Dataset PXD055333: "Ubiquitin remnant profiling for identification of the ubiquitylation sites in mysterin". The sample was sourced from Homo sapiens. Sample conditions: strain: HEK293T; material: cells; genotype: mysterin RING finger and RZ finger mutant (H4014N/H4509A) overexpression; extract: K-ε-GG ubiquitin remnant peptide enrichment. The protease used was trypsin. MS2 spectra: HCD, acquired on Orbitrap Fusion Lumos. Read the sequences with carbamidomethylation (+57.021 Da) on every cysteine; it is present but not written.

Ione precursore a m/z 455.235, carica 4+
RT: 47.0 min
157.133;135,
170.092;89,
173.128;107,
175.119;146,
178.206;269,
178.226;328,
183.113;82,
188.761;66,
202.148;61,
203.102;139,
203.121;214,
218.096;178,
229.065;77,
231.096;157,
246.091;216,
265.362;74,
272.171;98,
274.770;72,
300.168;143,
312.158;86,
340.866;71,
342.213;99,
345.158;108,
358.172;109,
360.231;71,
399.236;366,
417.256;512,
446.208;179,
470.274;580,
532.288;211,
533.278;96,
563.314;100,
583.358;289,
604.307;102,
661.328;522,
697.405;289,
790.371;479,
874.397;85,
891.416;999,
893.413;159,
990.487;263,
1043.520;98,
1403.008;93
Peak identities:
- 175.12: y1
- 203.10: internal TE-CO
- 218.10: internal NM-CO
- 231.10: internal TE
- 246.09: internal NM
- 272.17: a2
- 300.17: b2
- 345.16: internal NMV
- 358.17: internal DK(gg)
- 399.24: b3
- 417.26: y2
- 446.21: internal NMVT
- 470.27: b4
- 532.29: y3
- 583.36: b5
- 661.33: y4
- 697.41: b6
- 790.37: y5
- 874.40: y6-NH3
- 891.42: y6
- 990.49: y7
Proposed peptides:
#1 K(gg)GVAINMVTEEDK(gg)R, probability 90%
Elemental formula: C74H128N24O27S
Bonds covered: 12 of 13
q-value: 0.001
Source protein: Eukaryotic initiation factor 4A-I (EIF4A1, P60842)
Position in protein: 369-382
Precursor neutral mass: 1816.911 Da